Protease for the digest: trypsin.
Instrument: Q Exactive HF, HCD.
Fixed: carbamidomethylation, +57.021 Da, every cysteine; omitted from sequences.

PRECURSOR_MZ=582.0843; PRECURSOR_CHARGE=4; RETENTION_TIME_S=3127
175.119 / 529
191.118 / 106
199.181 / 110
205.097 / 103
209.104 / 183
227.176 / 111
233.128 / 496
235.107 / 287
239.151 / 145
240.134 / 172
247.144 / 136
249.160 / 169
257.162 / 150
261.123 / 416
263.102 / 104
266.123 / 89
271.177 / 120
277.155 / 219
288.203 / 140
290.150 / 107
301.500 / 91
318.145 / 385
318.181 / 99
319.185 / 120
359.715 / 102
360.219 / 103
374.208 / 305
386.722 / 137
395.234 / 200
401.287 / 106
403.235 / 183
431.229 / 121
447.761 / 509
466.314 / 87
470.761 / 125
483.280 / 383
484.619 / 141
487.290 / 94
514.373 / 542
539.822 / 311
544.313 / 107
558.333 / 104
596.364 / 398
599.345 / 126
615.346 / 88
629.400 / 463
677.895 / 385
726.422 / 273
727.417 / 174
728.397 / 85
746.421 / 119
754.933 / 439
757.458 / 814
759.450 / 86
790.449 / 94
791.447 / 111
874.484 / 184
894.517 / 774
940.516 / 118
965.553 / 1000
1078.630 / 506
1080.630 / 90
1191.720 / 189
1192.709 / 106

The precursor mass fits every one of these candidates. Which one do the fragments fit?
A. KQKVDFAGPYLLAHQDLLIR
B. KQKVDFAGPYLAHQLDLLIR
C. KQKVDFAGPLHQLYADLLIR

Option: A; peptide: KQKVDFAGPYLLAHQDLLIR. How many b and y ions does each candidate match? 24 for A, 20 for B and 14 for C.

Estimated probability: 99%
Fragment annotation:
  175.119 y1
  288.203 y2
  401.287 y3
  514.373 y4
  629.400 y5
  757.458 y6
  894.517 y7
  447.761 y7^2
  965.553 y8
  483.280 y8^2
  1078.630 y9
  539.822 y9^2
  360.219 y9^3
  1191.720 y10
  596.364 y10^2
  677.895 y11^2
  726.422 y12^2
  484.619 y12^3
  754.933 y13^2
  790.449 y14^2
  257.162 b2
  599.345 b5
  746.421 b6
  874.484 b8
  271.177 y2-17
  239.151 b2-18
  240.134 b2-17
  466.314 b4-18
  199.181 LL-28 internal
  209.104 AH internal
  227.176 LL internal
  233.128 PY-28 internal
  235.107 DF-28 internal
  249.160 YL-28 internal
  261.123 PY internal
  263.102 DF internal
  266.123 HQ internal
  277.155 YL internal
  318.145 GPY internal
  374.208 PYL internal
  431.229 GPYL internal
  487.290 PYLL internal
  558.333 PYLLA internal